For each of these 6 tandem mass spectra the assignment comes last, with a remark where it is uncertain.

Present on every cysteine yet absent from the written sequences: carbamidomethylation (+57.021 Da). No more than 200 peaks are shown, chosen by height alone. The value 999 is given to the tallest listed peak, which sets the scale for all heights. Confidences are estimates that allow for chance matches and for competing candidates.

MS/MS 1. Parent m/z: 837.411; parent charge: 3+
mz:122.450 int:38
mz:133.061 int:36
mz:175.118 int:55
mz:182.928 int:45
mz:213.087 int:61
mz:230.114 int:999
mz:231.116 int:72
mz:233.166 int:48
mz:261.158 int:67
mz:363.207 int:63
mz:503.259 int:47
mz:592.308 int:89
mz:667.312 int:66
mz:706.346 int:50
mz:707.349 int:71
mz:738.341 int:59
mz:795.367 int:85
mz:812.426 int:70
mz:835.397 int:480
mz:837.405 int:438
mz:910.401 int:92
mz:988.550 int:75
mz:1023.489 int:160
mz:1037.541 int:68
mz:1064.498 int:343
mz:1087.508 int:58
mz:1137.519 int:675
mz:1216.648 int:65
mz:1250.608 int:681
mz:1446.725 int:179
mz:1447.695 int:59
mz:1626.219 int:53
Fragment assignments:
- y1, 133.061
- y2-NH3, 213.087
- y2, 230.114
- y2 isotope, 231.116
- b6, 667.312
- b7, 795.367
- b8, 910.401
- b9, 1023.489
- y11, 1064.498
- b10, 1137.519
- b11, 1250.608
- b13, 1446.725
Leading candidate: DLSDVHQDLNIPVPPPASAANEPN
Confidence in the match: high, 90%

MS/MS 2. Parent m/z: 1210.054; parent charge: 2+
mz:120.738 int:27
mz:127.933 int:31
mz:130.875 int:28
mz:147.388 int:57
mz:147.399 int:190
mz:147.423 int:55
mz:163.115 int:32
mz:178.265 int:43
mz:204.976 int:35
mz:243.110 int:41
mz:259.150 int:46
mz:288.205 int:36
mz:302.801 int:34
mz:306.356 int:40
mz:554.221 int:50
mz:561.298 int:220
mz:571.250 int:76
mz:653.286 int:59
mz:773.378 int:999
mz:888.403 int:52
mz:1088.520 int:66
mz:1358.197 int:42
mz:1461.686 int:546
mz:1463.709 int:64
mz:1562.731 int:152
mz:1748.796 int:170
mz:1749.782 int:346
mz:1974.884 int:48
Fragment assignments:
- internal-NQ, 243.110
- y2, 288.205
- b5-NH3, 554.221
- y5, 561.298
- b5, 571.250
- b6-NH3, 653.286
- y7, 773.378
- y8, 888.403
- y10, 1088.520
- y13, 1461.686
- y14, 1562.731
- y16, 1748.796
Leading candidate: VDNQNVGETPEFSLDPDSGELR with an M+1 precursor
Confidence in the match: high, 90%

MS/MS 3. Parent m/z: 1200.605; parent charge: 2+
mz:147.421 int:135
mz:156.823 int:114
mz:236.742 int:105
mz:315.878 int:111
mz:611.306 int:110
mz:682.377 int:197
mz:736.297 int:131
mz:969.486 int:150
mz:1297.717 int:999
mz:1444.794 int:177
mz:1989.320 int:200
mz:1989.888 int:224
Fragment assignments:
- y6, 682.377
- y11, 1297.717
- y12, 1444.794
Leading candidate: ALPNADCNVFPEYILPELAPR with an M+1 precursor
Confidence in the match: low, 55%

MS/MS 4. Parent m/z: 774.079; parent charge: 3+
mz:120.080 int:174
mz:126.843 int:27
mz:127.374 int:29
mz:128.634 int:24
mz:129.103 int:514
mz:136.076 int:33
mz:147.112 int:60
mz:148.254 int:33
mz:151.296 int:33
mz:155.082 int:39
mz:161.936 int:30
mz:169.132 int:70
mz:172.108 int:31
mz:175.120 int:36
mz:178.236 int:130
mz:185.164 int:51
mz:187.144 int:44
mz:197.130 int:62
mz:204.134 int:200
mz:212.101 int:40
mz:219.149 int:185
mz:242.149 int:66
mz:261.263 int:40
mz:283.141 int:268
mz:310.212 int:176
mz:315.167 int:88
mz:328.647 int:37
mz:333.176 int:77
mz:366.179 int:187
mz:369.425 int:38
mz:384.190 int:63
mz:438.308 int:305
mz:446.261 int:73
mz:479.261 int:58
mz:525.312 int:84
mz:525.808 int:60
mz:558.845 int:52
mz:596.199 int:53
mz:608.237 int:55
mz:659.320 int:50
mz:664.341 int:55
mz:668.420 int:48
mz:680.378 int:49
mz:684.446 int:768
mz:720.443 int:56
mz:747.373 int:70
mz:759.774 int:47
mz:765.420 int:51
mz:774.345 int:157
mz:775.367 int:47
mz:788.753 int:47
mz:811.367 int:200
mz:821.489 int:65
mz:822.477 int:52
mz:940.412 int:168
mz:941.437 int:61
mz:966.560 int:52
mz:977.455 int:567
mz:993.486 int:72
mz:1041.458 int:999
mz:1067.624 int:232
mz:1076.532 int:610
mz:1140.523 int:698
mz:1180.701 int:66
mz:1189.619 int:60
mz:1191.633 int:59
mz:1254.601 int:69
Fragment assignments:
- Imm-F, 120.080
- y1-H2O, 129.103
- y1, 147.112
- internal-PG, 155.082
- internal-PV-CO, 169.132
- internal-PV, 197.130
- y2, 204.134
- a2, 219.149
- internal-PGQ, 283.141
- internal-PVL, 310.212
- y3-H2O, 315.167
- y3, 333.176
- internal-PGQT, 384.190
- internal-KPVL, 438.308
- y4, 446.261
- b10-H2O 2+, 525.312
- internal-TEM[+15.9949]W[+31.9898], 596.199
- internal-EM[+15.9949]W[+31.9898]L, 608.237
- b6, 684.446
- y6, 811.367
- b8-NH3, 821.489
- y7, 940.412
- y8-CH4SO, 977.455
- y8, 1041.458
- b10, 1067.624
- y9-CH4SO, 1076.532
- y9, 1140.523
- b11, 1180.701
Leading candidate: FVKPVLPGQTLVTEM[+15.9949]W[+31.9898]LEGK
Confidence in the match: high, 90%

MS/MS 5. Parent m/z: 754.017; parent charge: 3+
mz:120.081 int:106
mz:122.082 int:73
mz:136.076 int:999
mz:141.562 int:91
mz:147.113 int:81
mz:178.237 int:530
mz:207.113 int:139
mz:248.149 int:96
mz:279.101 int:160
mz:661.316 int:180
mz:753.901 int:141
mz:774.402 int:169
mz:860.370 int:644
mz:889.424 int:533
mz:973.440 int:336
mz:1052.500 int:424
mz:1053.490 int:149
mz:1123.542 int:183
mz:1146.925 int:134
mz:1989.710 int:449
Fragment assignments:
- Imm-Y, 136.076
- y1, 147.113
- y5, 661.316
- y6, 774.402
- b8, 860.370
- y7, 889.424
- b9, 973.440
- y8, 1052.500
- y9, 1123.542
Leading candidate: TDDKEGDVIYAYDLYTSYK with an M+1 precursor
Confidence in the match: high, 90%

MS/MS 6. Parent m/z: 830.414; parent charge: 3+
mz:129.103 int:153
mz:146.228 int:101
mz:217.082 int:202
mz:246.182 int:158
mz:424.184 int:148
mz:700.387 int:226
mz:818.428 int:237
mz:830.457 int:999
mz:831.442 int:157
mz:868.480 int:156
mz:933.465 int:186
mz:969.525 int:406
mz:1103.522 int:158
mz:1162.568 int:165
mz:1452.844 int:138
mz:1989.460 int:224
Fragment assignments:
- y1-H2O, 129.103
- b2, 217.082
- y2, 246.182
- b6, 700.387
- y8, 818.428
- b8, 868.480
- y9, 933.465
- b9, 969.525
- y11, 1162.568
Leading candidate: SEIKIEPATPSSSTQN[+0.9840]GTEGVEVK
Confidence in the match: high, 90%

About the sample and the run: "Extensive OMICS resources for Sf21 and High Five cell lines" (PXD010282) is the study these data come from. The study covers Spodoptera frugiperda and Trichoplusia ni. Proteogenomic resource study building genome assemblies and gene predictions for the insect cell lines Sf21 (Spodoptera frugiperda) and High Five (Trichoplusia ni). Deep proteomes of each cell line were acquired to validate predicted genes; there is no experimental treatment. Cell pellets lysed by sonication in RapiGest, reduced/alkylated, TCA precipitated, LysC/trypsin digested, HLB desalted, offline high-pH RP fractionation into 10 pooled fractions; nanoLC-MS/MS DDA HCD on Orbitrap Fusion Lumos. Protein cleavage by trypsin. These are deconvoluted peaks, so an ion of higher charge, the precursor included, can appear at its 1+ m/z.